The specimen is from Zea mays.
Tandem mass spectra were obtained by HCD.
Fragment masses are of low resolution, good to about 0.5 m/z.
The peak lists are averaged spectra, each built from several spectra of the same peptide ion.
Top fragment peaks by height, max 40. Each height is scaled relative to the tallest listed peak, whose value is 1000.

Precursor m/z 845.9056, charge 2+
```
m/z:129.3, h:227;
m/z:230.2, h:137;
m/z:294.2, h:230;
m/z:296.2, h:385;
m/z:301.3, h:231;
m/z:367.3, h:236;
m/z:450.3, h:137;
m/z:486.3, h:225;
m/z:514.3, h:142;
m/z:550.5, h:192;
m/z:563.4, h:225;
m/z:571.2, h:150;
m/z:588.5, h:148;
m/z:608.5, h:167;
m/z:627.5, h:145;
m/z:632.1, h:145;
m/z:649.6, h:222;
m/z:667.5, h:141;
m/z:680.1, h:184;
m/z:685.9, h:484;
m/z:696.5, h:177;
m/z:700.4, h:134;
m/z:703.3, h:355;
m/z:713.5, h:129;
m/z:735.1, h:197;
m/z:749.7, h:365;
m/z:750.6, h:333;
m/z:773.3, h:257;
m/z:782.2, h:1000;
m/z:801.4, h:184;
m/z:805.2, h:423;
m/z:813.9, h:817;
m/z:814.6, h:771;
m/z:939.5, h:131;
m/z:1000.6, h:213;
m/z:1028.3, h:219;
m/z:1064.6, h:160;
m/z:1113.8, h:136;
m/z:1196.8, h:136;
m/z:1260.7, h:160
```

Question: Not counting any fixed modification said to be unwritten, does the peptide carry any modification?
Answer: Yes. The peptide carries the following: oxidation on M5 and oxidation on M14.

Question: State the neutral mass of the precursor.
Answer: Result 1689.797 Da; calc: (m/z − 1.00728) × 2.

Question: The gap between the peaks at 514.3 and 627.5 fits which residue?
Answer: They sit 113.2 apart, and that matches leucine or isoleucine (L/I) (residue mass 113.1).

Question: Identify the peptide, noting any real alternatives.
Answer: TGHAM(ox)LHTLYGQAM(ox)K 0.99

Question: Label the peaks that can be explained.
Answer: 294.2 (y2), 296.2 (b3), 367.3 (b4), 486.3 (a5), 514.3 (b5), 550.5 (y5), 627.5 (b6), 713.5 (y6), 1064.6 (y9)

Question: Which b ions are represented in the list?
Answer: b3, b4, b5 and b6.

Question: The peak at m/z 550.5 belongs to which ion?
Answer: m/z 550.5 is y5: the last 5 residues (GQAMK), charge 1+.